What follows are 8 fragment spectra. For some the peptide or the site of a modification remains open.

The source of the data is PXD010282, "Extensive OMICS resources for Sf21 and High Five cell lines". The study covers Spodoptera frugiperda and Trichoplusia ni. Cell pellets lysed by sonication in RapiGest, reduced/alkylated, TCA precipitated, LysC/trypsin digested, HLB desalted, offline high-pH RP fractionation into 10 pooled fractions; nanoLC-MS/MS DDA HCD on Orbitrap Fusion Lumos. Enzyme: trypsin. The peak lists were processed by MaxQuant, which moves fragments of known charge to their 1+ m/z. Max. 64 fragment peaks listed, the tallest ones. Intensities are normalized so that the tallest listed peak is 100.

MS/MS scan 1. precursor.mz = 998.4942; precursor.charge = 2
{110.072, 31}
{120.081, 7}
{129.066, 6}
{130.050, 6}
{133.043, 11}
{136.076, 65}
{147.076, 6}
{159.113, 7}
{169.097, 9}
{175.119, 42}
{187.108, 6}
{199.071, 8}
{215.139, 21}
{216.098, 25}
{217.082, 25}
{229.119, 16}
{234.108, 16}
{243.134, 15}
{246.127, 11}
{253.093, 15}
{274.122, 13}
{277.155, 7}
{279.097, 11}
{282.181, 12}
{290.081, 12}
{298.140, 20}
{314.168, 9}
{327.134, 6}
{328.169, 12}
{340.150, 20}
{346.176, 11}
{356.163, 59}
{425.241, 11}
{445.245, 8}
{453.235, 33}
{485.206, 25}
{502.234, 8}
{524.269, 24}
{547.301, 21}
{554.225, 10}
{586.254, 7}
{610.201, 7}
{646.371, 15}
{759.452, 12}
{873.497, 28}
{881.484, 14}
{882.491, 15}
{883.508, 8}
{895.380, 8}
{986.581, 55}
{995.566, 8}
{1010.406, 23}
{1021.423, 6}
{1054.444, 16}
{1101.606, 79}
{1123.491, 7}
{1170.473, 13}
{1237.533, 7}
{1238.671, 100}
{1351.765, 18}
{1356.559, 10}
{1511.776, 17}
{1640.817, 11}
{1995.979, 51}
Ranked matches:
* C[Pyro-carbamidomethyl]LVEC[Carbamidomethyl]LHDLNLVC[Carbamidomethyl]IVR | 0.70
Peak annotations:
110.07  Imm-H
133.04  Imm-C(cam)
175.12  y1
229.12  internal VE
246.13  internal C[Carbamidomethyl]L-CO
253.09  internal HD
274.12  internal C[Carbamidomethyl]L
290.08  internal EC[Carbamidomethyl]
328.17  a3
356.16  b3
485.21  b4
502.23  internal LVEC[Carbamidomethyl]
547.30  y4
646.37  y5
759.45  y6
873.50  y7
895.38  b7
986.58  y8
1010.41  b8
1101.61  y9
1123.49  b9
1237.53  b10
1238.67  y10
1511.78  y12
1640.82  y13
1995.98  prec

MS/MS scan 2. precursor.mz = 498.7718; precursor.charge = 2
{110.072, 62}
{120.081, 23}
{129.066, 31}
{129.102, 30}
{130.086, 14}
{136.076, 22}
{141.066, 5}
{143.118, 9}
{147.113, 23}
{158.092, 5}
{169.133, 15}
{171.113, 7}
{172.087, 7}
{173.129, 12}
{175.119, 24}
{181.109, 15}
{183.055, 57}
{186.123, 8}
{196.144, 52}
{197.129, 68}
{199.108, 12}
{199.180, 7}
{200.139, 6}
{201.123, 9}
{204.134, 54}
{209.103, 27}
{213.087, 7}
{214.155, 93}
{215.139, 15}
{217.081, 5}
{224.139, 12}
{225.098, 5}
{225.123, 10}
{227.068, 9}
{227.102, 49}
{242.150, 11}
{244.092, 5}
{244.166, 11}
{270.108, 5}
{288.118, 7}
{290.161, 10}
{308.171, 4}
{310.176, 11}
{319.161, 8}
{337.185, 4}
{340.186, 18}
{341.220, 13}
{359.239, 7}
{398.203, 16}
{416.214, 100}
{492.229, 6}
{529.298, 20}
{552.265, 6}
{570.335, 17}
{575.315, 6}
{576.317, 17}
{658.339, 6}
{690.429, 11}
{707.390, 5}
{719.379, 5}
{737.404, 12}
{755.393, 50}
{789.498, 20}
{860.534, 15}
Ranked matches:
* QIPEIPDGK | 0.99
Matched intensity: 39%
Peak annotations:
129.10  y1-H2O
130.09  y1-NH3
147.11  y1
186.12  y2-H2O
204.13  y2
214.16  a2
224.14  b2-H2O
225.12  b2-NH3
242.15  b2
270.11  internal PDG
319.16  y3
340.19  internal IPE
398.20  y4-H2O
416.21  y4
529.30  y5
552.27  internal PEIPD
658.34  y6
755.39  y7

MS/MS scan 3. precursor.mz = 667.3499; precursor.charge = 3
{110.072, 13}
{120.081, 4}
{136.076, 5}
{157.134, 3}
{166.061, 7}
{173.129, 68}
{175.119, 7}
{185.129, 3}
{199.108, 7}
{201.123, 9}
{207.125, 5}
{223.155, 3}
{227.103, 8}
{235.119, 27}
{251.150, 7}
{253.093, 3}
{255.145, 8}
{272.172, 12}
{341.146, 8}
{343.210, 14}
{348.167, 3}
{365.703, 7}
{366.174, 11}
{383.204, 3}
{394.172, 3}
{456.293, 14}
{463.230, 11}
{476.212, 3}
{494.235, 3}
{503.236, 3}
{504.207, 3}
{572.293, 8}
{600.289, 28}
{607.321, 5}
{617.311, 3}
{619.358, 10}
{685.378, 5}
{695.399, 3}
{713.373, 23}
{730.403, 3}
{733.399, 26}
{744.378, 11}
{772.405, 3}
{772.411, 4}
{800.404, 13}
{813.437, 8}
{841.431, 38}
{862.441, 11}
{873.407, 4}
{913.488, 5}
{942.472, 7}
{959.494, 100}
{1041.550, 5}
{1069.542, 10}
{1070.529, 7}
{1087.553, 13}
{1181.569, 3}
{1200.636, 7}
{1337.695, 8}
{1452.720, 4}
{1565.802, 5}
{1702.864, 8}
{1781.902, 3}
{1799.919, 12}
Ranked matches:
* SLPHLDHLQPENYLAPR | 0.99
Matched intensity: 82%
Peak annotations:
110.07  Imm-H
136.08  Imm-Y
157.13  internal LA-CO
173.13  a2
175.12  y1
185.13  internal LA
199.11  internal PE-CO
201.12  b2
207.13  internal PH-CO
223.16  internal HL-CO
227.10  internal PE
235.12  internal PH
251.15  internal HL
253.09  internal DH
255.15  y2-NH3
272.17  y2
341.15  internal PEN
343.21  y3
366.17  internal HLD
456.29  y4
463.23  internal PHLD
494.24  internal DHLQ
503.24  internal HLDH
504.21  internal PENY
600.29  internal PHLDH
619.36  y5
713.37  internal PHLDHL
733.40  y6
772.41  a7
800.40  b7
862.44  y7
913.49  b8
942.47  y8-NH3
959.49  y8
1041.55  b9
1069.54  y9-H2O
1070.53  y9-NH3
1087.55  y9
1200.64  y10
1337.70  y11
1452.72  y12
1565.80  y13
1702.86  y14
1781.90  y15-H2O
1799.92  y15

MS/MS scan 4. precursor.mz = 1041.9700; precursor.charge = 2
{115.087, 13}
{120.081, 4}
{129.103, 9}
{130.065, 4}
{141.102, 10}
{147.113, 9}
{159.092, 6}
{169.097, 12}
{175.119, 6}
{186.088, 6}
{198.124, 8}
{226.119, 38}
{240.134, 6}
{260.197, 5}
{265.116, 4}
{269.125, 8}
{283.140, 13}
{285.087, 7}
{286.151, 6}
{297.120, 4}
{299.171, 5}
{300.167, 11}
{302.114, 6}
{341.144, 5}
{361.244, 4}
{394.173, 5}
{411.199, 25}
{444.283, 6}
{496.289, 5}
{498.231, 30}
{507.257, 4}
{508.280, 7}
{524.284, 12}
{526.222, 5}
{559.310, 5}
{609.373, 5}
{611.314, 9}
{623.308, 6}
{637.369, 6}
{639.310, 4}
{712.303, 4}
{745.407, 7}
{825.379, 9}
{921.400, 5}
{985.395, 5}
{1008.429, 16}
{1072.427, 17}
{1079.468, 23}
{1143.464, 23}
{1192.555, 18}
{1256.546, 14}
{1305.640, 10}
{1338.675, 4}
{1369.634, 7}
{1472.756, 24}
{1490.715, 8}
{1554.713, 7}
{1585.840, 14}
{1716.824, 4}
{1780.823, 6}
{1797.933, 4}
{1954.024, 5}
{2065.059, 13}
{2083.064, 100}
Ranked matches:
* WDPQGQLLASC[Carbamidomethyl]SDDM[Oxidation]TLK at M+2 | 0.99
Matched intensity: 31%
Peak annotations:
129.10  y1-H2O
147.11  y1
159.09  Imm-W
260.20  y2
302.11  b2
361.24  y3
444.28  y4-CH4SO
508.28  y4
559.31  y5-CH4SO
623.31  y5
712.30  b6
921.40  y8-CH4SO
985.40  y8
1008.43  y9-CH4SO
1072.43  y9
1079.47  y10-CH4SO
1143.46  y10
1192.56  y11-CH4SO
1256.55  y11
1305.64  y12-CH4SO
1369.63  y12
1490.72  y14-CH4SO
1554.71  y14

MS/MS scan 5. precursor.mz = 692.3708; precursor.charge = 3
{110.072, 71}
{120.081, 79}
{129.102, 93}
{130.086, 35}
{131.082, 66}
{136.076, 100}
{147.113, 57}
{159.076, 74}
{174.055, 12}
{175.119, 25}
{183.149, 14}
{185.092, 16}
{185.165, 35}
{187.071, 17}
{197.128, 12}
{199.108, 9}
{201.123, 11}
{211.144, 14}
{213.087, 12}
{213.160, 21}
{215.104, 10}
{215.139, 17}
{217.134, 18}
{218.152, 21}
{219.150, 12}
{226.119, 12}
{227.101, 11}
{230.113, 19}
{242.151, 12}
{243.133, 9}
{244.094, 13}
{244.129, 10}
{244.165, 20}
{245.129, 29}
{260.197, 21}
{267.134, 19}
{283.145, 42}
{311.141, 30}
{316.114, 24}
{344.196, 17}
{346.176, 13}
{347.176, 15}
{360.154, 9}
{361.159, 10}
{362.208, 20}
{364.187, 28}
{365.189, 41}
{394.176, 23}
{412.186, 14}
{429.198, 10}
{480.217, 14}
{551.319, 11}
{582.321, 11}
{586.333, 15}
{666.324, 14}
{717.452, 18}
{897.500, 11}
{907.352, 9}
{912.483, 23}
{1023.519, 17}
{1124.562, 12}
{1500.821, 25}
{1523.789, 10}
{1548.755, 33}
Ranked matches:
* SAATDKPLLHQFVDQYLK at M+1 | 0.90
Matched intensity: 50%
Peak annotations:
110.07  Imm-H
120.08  Imm-F
129.10  y1-H2O
130.09  y1-NH3
131.08  a2
136.08  Imm-Y
147.11  y1
159.08  b2
183.15  internal PL-CO
211.14  internal PL
215.10  internal VD
230.11  b3
244.09  internal DQ
244.13  internal DK
260.20  y2
551.32  y4
897.50  b9
912.48  y7
1023.52  y8-NH3
1500.82  y12
1523.79  b14

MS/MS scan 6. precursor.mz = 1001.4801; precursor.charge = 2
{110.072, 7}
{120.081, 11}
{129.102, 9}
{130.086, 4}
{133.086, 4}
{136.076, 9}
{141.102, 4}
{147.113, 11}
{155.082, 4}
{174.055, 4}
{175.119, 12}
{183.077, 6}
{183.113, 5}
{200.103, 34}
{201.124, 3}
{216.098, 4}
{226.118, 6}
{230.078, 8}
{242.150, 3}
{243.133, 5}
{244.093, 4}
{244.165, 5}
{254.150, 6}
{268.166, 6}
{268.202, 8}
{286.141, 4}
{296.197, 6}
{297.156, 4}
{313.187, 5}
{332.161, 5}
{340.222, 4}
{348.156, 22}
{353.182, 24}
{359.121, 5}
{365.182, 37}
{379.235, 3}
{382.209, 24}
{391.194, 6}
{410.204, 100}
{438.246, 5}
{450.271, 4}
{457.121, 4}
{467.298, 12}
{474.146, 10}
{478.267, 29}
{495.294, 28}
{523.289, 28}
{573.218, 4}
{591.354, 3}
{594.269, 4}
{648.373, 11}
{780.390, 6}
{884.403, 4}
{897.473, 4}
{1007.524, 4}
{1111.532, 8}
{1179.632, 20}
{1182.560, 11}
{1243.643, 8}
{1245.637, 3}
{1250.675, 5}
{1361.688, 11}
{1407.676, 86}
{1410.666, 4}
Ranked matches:
* DNEDVLAPMVFLAM[Oxidation]HGPK at M+2 | 0.35
* DNEDVLAPM[Oxidation]VFLAMHGPK at M+2 | 0.25
Too few site-determining ions to place the modification firmly.
Peak annotations (best match):
110.07  Imm-H
120.08  Imm-F
129.10  y1-H2O
130.09  y1-NH3
147.11  y1
230.08  b2
244.17  y2
359.12  b3
438.25  y4
457.12  b4-NH3
474.15  b4
573.22  b5
1179.63  y11-CH4SO
1243.64  y11
1250.68  y12-CH4SO

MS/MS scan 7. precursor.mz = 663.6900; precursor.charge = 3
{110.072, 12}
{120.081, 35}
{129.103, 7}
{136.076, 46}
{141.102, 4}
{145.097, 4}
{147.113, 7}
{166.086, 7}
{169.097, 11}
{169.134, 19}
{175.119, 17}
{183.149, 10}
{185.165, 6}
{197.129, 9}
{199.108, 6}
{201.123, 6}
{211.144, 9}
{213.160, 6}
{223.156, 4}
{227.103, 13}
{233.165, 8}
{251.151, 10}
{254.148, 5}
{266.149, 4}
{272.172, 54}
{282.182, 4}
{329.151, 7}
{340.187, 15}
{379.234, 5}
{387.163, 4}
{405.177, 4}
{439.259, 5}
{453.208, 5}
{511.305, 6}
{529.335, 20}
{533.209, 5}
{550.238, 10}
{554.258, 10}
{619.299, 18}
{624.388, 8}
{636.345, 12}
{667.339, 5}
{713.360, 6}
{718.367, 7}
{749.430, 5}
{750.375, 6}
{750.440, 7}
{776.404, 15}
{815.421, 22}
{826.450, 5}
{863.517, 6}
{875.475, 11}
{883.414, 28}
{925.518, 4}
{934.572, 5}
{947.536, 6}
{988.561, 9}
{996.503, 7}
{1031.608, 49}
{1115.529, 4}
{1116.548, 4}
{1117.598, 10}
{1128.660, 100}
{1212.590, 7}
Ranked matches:
* FLLSHDIVFTPVGLNC[Carbamidomethyl]R at M+1 | 0.80
Peak annotations:
110.07  Imm-H
120.08  Imm-F
175.12  y1
233.17  a2
619.30  y5
713.36  b6
718.37  y6
815.42  y7
826.45  b7
925.52  b8

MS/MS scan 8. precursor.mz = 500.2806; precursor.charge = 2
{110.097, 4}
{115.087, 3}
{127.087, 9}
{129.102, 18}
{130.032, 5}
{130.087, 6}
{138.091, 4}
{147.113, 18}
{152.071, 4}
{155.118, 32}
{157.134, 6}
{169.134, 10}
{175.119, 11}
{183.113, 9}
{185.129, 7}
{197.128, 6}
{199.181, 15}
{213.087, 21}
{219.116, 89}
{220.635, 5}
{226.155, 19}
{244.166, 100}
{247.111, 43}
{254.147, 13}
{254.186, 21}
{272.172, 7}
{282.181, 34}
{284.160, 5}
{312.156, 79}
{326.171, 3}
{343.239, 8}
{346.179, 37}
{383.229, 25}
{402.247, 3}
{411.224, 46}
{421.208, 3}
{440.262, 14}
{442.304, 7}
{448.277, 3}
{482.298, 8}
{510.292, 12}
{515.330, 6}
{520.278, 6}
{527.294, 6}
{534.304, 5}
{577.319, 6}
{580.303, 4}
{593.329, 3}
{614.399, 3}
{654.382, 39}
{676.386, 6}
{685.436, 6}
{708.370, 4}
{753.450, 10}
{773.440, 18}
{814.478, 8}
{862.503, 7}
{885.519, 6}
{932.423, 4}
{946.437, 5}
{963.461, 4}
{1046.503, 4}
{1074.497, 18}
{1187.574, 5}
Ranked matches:
* M[Oxidation]VVPDVVPK | 0.99
Matched intensity: 58%
Peak annotations:
129.10  y1-H2O
130.09  y1-NH3
147.11  y1
183.11  b2-CH4SO
219.12  a2
226.16  y2-H2O
244.17  y2
247.11  b2
282.18  b3-CH4SO
312.16  internal VPD
346.18  b3
411.22  internal VVPD
442.30  y4
593.33  b6-CH4SO
654.38  y6
753.45  y7